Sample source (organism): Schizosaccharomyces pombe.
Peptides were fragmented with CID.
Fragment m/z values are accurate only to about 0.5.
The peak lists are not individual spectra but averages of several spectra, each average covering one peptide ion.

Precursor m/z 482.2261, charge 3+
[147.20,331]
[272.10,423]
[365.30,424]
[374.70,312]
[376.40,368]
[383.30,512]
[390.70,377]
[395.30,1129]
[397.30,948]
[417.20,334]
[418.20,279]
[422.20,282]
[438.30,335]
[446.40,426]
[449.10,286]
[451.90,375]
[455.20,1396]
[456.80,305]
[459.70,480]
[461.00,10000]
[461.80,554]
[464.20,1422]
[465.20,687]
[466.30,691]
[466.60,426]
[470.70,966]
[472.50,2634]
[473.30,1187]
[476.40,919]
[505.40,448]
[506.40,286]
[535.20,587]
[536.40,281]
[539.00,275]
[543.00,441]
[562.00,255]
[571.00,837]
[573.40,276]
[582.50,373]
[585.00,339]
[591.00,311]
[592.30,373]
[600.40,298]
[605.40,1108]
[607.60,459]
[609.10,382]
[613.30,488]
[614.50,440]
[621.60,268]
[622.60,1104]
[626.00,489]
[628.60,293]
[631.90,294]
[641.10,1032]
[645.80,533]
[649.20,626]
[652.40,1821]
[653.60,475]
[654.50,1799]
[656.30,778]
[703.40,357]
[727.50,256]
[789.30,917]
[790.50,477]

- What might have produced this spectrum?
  {"HGSNM(ox)IHFEASAK": 0.99}

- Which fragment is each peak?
  y1 at 147.20 | y5 at 505.40 | y6 at 652.40 | y7 at 789.30 | y7^2+ at 395.30 | y12^2+ at 654.50 | b6 at 656.30 | b7^2+ at 397.30 | b8^2+ at 470.70 | b10^2+ at 571.00 | b11-18^2+ at 605.40 | prec-18^3+ at 476.40 | y6 isotope at 653.60

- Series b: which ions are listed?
  b6, b7, b8 and b10.

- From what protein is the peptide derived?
  Ypt/Rab-type GTPase ypt71 (ypt71, Q9HDY0), residues 148 to 160.

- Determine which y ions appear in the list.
  y1, y5, y6, y7 and y12.

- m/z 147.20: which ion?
  mz=147.20; ion=y1; description=the last residue (K), charge 1+